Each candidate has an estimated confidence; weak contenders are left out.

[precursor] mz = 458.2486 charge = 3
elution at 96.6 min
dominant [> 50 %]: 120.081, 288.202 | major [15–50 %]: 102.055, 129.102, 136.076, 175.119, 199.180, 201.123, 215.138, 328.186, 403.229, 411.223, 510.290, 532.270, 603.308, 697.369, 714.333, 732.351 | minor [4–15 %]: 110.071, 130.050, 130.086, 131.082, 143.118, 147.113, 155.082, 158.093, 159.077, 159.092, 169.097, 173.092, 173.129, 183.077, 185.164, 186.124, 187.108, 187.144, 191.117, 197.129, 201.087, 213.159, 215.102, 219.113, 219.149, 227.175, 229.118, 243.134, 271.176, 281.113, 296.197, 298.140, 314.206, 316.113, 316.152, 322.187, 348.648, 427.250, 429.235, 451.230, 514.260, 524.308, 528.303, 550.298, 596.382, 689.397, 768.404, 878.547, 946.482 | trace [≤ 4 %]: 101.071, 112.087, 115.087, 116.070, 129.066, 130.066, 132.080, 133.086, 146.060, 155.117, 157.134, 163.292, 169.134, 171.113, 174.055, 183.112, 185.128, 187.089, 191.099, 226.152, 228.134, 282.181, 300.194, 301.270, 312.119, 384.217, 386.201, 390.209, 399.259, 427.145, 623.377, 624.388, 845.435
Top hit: VDLVTIEAEDIR
Match confidence: very strong, 99%
Modified residues: none | Precursor error: -0.4 ppm | Intensity explained: 45% | Bonds covered: 10 of 11 | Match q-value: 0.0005 | Source protein: CbbX (cbbX, R9ZVH0) | Observed mass: 1371.724 Da
Ion assignments:
E immonium 102.055
R-NH3 immonium 112.087
y1-NH3 158.093
y1 175.119
a2 187.108
b2 215.102
y2-NH3 271.176
y2 288.202
int(LVT-H2O) 296.197
a3 300.194
int(LVT) 314.206
int(AED) 316.113
b3 328.186
y3-NH3 386.201
a4 399.259
y3 403.229
b4 427.250
int(DLVT) 429.235
b5-H2O 510.290
y4-H2O 514.260
b5 528.303
y4 532.270
y5 603.308
b6-H2O 623.377
y6-H2O 714.333
y6 732.351
y7 845.435
y8 946.482

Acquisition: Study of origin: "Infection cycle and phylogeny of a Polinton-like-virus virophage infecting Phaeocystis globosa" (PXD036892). Conditions of this sample: method: Q Exactive HF. The sample was digested using trypsin. MS2 fragmentation method: HCD.